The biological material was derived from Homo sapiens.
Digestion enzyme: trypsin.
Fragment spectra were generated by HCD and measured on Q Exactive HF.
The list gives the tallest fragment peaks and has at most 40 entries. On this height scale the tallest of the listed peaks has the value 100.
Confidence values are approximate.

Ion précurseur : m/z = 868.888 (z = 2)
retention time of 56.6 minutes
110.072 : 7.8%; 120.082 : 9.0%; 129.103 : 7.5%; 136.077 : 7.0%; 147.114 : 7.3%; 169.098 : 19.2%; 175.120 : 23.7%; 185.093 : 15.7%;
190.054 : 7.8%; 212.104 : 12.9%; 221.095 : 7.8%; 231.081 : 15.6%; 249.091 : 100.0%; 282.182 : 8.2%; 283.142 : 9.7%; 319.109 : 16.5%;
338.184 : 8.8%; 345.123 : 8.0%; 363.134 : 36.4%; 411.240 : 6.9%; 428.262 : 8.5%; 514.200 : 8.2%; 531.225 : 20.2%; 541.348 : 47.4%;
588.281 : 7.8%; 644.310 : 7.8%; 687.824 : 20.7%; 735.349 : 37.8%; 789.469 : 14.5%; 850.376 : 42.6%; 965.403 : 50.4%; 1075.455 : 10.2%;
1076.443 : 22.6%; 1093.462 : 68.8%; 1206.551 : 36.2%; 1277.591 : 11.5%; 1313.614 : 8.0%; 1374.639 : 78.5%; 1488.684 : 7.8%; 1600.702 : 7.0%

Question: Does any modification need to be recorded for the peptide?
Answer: Yes, the following: oxidation on M1 and deamidation on N8.

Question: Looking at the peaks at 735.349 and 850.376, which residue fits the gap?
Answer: The difference is 115.027, which corresponds to aspartate (D), residue mass 115.027.

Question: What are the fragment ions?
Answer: y1 +R 175.120, y2 +Y 338.184, y4 +SY 588.281, y5 +F 735.349, y6 +D 850.376, y7 +N[Deamidated] 965.403, y8 +Q 1093.462, y9 +I 1206.551, y10 +A 1277.591, y11 +P 1374.639, y11^2+ 687.824, y12 +N 1488.684, b2 +M[Oxidation]T 249.091, b3 +N 363.134, b5 +PA 531.225, b6 +I 644.310, y8-18 1075.455, y8-17 1076.443, b2-64 185.093, b2-18 231.081, b3-18 345.123, b5-17 514.200, a2 221.095, int PA 169.098, int NP 212.104, int PAI 282.182, int NPA 283.142, imm(F) 120.082, imm(Y) 136.077

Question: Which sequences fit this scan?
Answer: M[Oxidation]TNPAIQN[Deamidated]DFSYYR (near certain)

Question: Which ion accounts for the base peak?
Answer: The peak at m/z 249.091 is b2: the first 2 residues (MT), charge 1+.

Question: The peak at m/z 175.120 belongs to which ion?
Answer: m/z 175.120 is assigned as y1, that is, the last residue (R), charge 1+.

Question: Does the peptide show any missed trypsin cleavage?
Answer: No missed sites.